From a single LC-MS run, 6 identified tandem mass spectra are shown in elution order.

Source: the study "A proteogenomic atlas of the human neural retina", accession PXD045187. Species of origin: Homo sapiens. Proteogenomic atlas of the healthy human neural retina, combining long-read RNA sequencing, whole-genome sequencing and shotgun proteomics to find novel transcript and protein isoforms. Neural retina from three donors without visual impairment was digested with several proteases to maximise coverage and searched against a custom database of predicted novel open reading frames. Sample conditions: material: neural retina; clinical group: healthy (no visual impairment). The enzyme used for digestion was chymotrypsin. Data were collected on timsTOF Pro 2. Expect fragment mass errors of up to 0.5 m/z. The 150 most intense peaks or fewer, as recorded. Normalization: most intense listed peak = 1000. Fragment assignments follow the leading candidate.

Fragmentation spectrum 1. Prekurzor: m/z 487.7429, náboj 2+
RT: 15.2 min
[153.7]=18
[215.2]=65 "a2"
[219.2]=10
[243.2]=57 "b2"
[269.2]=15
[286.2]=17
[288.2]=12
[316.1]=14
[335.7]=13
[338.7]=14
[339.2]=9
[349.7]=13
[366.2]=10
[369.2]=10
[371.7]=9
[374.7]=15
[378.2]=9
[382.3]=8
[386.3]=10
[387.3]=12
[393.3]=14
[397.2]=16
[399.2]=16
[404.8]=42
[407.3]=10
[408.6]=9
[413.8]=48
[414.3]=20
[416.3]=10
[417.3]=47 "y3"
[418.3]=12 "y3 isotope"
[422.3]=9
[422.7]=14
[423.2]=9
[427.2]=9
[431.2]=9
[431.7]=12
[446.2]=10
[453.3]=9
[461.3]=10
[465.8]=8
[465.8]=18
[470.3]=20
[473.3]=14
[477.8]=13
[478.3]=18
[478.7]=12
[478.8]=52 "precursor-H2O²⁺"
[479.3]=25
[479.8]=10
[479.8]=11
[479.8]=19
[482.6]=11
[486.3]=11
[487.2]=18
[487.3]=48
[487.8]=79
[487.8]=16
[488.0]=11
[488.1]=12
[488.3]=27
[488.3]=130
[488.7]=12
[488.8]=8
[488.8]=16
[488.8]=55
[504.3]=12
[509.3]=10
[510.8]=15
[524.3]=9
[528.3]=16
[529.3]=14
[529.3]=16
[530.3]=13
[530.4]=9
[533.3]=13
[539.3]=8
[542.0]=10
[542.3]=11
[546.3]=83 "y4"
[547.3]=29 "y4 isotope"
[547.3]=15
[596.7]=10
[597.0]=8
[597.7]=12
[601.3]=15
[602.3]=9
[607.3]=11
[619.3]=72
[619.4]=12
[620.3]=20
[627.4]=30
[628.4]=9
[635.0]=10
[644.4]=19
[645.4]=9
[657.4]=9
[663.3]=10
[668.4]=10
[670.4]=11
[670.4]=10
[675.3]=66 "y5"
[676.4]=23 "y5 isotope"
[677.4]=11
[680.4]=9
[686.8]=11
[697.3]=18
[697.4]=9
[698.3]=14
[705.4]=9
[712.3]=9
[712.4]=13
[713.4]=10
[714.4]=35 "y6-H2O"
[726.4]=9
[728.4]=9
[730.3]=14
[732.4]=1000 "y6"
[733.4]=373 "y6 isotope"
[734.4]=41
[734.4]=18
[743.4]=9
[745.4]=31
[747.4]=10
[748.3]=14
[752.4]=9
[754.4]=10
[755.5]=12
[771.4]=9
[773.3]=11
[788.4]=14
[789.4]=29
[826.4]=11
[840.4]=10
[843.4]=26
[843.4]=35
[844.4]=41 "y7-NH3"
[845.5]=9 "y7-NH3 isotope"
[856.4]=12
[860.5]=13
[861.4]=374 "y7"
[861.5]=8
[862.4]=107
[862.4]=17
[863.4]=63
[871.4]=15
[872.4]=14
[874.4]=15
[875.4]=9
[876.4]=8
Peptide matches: {"LEGEEERL": 0.99}

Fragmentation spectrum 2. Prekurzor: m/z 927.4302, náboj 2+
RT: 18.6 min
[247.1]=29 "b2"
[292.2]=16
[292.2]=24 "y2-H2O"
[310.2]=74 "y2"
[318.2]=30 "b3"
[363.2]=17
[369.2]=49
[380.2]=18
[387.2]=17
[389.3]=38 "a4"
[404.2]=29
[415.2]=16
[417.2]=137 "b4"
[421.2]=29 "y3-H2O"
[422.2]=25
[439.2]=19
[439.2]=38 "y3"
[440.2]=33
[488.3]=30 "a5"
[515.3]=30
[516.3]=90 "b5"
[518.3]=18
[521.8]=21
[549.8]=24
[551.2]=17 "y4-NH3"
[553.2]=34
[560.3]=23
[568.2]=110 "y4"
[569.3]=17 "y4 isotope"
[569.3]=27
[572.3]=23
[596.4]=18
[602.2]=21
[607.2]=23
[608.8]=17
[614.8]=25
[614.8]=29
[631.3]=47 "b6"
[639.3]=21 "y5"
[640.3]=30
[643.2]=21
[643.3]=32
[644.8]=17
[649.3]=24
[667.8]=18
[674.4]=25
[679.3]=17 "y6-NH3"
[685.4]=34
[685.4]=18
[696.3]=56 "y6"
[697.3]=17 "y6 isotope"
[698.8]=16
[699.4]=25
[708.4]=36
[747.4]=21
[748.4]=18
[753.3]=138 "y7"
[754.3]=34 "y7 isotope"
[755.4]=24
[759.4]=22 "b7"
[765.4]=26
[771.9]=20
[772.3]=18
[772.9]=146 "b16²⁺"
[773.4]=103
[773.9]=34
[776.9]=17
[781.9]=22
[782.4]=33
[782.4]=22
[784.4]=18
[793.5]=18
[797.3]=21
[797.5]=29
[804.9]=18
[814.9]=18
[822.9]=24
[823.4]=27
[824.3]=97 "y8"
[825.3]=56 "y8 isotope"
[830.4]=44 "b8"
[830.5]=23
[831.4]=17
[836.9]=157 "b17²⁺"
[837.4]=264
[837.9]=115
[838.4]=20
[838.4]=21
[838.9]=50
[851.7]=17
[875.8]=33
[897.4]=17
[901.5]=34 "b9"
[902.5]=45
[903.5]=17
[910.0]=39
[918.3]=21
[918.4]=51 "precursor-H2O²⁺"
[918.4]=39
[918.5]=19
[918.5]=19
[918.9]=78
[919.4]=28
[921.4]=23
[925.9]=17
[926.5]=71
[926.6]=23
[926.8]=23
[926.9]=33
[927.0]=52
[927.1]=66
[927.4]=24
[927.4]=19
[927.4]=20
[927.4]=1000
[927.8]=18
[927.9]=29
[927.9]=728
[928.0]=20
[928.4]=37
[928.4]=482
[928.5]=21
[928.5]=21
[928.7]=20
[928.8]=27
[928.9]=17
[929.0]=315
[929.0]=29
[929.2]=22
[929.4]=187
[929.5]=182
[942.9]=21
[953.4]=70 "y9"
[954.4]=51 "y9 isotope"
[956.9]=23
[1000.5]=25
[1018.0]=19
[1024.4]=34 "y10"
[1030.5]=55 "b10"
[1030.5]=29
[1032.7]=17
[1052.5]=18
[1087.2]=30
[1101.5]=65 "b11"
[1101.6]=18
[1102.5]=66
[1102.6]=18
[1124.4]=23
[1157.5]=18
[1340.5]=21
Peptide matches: {"VM(ox)AVVDKAAEAGGAEEQY": 0.99}

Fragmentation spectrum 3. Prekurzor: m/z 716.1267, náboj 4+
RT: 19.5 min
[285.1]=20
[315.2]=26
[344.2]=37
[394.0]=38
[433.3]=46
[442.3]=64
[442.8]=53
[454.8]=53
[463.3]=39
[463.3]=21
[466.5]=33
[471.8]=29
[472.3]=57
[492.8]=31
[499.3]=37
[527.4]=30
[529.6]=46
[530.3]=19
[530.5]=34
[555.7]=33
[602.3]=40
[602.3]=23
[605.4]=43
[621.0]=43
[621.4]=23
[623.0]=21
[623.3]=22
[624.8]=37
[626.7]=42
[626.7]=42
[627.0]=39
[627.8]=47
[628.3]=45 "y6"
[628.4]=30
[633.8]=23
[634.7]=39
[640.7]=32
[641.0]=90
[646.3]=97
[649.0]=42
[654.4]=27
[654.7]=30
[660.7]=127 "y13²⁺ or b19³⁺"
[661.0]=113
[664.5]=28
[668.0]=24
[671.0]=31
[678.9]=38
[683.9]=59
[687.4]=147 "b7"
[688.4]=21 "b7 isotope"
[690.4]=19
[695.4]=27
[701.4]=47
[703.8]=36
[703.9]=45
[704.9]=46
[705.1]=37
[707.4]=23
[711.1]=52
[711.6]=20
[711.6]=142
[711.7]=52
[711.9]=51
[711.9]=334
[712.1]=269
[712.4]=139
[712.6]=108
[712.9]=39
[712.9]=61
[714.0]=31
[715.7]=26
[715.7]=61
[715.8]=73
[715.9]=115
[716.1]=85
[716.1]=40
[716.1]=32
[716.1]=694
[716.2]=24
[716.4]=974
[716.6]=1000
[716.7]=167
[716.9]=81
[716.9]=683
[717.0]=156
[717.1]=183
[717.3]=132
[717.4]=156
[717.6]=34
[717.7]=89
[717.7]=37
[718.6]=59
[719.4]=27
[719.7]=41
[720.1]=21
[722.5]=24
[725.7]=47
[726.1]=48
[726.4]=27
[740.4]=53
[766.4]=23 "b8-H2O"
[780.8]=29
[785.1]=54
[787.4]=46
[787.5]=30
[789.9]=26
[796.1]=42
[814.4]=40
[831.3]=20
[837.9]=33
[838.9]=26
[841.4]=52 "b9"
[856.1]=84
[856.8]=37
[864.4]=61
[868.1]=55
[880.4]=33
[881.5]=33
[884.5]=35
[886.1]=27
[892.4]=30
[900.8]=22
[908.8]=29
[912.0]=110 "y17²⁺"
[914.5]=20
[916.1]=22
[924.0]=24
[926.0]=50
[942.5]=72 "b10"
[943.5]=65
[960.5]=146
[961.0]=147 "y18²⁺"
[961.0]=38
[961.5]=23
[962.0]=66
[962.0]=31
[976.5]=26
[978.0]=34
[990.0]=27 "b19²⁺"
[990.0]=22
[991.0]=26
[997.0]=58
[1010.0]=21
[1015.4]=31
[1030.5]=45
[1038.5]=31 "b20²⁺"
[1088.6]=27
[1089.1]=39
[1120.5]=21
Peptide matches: {"SSRTPGTPGTPSYPRTPHTPGTPKSAIL": 0.90}

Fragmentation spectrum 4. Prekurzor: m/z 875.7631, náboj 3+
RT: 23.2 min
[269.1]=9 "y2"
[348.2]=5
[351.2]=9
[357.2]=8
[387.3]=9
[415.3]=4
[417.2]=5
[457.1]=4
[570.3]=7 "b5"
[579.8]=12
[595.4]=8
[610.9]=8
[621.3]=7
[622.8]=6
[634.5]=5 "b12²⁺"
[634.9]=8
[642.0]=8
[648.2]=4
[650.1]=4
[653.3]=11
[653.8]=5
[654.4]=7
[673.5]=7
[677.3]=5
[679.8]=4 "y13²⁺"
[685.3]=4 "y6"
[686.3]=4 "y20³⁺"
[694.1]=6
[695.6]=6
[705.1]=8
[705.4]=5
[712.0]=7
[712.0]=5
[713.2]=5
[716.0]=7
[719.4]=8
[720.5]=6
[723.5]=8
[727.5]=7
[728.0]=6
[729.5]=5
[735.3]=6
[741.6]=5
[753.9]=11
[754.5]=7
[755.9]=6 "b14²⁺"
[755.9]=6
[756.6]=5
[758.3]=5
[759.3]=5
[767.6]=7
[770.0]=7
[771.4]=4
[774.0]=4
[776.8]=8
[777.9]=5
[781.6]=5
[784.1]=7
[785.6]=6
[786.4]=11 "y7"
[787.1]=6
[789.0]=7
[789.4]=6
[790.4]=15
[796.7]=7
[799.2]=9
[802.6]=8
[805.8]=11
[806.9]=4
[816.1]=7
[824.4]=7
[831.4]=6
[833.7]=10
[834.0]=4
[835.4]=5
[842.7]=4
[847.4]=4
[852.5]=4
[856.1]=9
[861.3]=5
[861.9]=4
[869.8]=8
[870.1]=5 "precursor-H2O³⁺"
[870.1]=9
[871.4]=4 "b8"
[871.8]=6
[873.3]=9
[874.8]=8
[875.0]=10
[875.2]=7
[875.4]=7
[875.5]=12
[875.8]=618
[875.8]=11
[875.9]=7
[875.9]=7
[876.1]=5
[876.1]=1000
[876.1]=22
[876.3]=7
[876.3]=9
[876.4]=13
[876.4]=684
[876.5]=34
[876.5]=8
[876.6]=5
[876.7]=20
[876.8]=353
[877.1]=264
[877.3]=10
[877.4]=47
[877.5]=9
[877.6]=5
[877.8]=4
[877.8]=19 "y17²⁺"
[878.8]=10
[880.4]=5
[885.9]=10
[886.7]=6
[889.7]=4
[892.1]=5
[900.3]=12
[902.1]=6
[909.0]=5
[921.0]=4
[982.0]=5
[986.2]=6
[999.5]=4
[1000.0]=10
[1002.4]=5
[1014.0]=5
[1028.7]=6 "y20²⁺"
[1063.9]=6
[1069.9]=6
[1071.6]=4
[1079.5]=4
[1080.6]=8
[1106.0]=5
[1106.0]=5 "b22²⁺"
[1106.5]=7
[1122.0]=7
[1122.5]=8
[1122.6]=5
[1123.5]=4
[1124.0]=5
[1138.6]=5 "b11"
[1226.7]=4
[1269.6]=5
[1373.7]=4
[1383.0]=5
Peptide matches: {"ALNRDLSTPGLEKDSGGKTPGDFSY": 0.90}

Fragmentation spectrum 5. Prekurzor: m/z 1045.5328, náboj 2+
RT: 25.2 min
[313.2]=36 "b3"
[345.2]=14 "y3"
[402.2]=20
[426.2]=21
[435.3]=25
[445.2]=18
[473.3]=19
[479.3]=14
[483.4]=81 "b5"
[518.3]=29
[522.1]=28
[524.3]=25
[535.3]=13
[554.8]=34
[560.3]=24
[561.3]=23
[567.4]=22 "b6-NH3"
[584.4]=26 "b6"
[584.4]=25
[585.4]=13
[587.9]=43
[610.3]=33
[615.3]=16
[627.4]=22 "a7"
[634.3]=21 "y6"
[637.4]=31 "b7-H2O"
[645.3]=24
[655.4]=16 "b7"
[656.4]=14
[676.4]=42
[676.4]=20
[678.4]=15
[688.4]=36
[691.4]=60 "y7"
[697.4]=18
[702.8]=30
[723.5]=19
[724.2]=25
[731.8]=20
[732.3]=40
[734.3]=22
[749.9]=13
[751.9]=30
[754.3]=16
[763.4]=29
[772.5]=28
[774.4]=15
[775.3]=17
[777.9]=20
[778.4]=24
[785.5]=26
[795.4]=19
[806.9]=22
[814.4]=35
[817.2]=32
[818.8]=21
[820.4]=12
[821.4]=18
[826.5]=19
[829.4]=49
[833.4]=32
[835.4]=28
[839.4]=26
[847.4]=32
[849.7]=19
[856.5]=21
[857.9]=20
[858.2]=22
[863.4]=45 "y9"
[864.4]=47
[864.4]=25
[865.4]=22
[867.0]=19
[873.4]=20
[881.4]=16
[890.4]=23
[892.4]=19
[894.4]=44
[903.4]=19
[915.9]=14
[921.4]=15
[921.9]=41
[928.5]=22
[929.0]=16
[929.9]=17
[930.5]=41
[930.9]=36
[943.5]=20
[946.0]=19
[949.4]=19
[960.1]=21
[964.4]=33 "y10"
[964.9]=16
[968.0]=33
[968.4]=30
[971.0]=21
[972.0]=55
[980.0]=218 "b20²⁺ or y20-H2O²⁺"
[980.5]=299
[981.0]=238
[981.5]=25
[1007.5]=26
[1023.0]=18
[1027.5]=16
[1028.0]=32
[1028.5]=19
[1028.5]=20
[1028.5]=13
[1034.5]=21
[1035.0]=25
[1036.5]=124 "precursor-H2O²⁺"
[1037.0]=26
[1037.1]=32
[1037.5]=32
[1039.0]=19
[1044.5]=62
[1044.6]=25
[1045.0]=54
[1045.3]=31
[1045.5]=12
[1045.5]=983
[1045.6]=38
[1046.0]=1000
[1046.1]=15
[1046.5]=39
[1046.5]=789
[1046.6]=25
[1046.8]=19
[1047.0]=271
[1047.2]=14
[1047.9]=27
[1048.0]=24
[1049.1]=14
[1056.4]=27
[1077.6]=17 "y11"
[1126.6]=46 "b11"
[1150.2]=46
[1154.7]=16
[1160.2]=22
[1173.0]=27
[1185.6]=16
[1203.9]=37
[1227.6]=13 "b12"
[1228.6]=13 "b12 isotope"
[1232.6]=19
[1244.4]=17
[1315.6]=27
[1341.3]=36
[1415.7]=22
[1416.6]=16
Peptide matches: {"IAKVATAQDDITGDGTTSNVL": 0.99}

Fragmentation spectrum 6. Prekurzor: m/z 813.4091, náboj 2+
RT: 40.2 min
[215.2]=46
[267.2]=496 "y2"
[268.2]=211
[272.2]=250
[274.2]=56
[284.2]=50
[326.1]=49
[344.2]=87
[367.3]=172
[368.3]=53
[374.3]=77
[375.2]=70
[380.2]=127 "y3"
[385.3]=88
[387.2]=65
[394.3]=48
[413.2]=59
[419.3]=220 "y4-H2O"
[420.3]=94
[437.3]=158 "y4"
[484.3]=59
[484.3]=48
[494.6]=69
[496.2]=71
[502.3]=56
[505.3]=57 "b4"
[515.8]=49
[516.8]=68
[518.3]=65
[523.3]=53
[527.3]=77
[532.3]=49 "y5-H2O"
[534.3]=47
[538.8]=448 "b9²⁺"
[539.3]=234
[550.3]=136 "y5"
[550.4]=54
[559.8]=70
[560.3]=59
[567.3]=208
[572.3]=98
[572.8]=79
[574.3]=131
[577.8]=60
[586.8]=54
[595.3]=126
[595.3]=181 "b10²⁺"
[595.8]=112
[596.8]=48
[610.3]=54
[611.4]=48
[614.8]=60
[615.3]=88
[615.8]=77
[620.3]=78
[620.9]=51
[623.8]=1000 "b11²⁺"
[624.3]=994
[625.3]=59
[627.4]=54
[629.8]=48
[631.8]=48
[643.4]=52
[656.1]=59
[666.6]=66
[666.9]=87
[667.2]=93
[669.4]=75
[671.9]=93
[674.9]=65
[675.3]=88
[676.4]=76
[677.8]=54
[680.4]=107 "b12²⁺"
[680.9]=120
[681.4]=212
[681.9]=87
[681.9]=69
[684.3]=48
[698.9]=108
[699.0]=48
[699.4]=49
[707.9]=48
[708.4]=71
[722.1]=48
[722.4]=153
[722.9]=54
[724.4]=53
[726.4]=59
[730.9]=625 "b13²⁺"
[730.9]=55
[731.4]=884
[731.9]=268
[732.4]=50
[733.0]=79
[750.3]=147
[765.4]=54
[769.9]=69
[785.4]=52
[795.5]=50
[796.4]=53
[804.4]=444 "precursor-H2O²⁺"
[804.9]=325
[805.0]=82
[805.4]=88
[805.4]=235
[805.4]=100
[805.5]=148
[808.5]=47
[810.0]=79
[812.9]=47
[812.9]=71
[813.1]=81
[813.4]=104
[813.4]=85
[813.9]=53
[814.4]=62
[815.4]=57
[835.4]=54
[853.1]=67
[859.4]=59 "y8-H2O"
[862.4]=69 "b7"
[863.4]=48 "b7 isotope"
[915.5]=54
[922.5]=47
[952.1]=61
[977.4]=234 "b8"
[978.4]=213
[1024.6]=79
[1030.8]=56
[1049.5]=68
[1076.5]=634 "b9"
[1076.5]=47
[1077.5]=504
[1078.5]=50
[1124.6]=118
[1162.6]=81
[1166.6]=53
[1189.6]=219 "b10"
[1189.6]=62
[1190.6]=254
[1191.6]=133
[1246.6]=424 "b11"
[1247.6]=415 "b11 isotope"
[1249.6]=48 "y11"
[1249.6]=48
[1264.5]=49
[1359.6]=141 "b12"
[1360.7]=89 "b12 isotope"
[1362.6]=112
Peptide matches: {"RYGQEDIDVIGLTF": 0.99}